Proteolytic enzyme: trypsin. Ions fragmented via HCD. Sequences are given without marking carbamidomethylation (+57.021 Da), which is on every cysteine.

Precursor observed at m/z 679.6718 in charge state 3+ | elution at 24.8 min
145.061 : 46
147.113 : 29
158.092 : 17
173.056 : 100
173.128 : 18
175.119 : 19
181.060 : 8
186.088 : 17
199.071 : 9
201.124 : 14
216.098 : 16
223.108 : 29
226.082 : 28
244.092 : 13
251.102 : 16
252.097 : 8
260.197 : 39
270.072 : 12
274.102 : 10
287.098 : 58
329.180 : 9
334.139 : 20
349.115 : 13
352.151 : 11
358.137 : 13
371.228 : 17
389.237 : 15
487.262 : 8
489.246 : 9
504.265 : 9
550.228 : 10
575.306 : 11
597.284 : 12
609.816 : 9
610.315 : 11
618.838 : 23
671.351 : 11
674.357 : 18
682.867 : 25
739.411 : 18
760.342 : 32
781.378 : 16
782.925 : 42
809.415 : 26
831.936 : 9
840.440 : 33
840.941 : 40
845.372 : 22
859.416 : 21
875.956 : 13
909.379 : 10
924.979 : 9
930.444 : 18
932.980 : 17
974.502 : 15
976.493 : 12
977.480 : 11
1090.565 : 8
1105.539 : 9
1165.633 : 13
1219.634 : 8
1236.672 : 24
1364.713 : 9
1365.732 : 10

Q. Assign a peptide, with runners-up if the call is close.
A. (carb)-ENADSLQASLRPHADELK, 0.99

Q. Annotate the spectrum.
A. a1 = 145.061, y1 = 147.113, int NA-CO = 158.092, b1 = 173.056, int SL-CO = 173.128, int NA = 186.088, int SL = 201.124, y2 = 260.197, b2-NH3 = 270.072, int ADS = 274.102, b2 = 287.098, int SLQ = 329.180, b3 = 358.137, y3-H2O = 371.228, y3 = 389.237, y4 = 504.265, int PHADE = 550.228, y5 = 575.306, y11 2+ = 618.838, y12-NH3 2+ = 674.357, y12 2+ = 682.867, y13 2+ = 739.411, y14 2+ = 782.925, y7 = 809.415, y15 2+ = 840.440, y15 2+ M+1 = 840.941, y16 2+ = 875.956, y17 2+ = 932.980, y10 = 1165.633, y11-NH3 = 1219.634, y11 = 1236.672

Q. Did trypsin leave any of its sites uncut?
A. No, none.

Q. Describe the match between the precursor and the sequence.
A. The calculated m/z comes out at 679.6714, for an error of +0.6 ppm.

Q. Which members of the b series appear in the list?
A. b1, b2 and b3.

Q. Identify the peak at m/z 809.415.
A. mz=809.415; ion=y7; description=the last 7 residues (PHADELK), charge 1+